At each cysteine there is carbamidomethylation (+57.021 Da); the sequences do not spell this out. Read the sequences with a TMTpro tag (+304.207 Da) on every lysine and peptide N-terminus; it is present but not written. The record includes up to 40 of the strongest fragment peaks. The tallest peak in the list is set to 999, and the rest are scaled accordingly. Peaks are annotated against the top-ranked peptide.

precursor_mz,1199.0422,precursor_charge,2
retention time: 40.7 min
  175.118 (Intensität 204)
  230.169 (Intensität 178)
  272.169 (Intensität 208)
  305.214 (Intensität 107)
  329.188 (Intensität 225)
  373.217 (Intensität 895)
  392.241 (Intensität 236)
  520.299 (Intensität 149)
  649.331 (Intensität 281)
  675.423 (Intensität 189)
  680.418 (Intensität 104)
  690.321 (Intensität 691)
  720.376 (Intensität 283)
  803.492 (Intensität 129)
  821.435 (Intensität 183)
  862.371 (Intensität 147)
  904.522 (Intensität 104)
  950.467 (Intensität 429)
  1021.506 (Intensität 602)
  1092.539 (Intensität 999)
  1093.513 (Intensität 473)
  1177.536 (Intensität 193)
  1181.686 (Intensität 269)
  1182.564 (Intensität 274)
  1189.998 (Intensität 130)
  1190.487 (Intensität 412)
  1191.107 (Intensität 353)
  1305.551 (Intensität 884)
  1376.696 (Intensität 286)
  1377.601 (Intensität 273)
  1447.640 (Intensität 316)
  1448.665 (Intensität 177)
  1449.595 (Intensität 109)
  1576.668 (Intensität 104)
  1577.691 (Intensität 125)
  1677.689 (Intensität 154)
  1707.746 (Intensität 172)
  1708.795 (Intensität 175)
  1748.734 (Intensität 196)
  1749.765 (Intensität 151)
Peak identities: 175.118 (y1 +R), 272.169 (y2 +P), 373.217 (y3 +T), 690.321 (y6 +MAD), 862.371 (y8 +GD), 1305.551 (y12), 1447.640 (y14 +AA), 1576.668 (y15 +E), 1677.689 (y16 +T), 1748.734 (y17 +A), 392.241 (b1 +S), 520.299 (b2 +Q), 649.331 (b3 +E), 720.376 (b4 +A), 821.435 (b5 +T), 950.467 (b6 +E), 1021.506 (b7 +A), 1092.539 (b8 +A), 1707.746 (b14), 1190.487 (y11-H2O), 305.214 (cleaved tag)
Plausible peptides:
1. SQEATEAAPSCVGDMADTPR (0.99)
Modified residues: only the fixed ones; Formula: C90[13C]7H158N26[15N]2O38S2; Calculated mass: 2396.0909 Da; Mass error: -8.8 ppm; Bonds covered: 13 of 19; Protein match: Septin-9 (SEPTIN9, Q9UHD8); Position in protein: 238-257; Observed mass: 2396.070 Da; Order not fixed by the main ion series: P9-V12, G13-D14, M15-D17

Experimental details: Organisms in this study: Homo sapiens and Bos taurus. Sample conditions: strain: Expi293; material: cell line tryptic peptides; treatment: Tris quench. Digest: trypsin. Note that the data were acquired on Orbitrap Ascend with HCD fragmentation.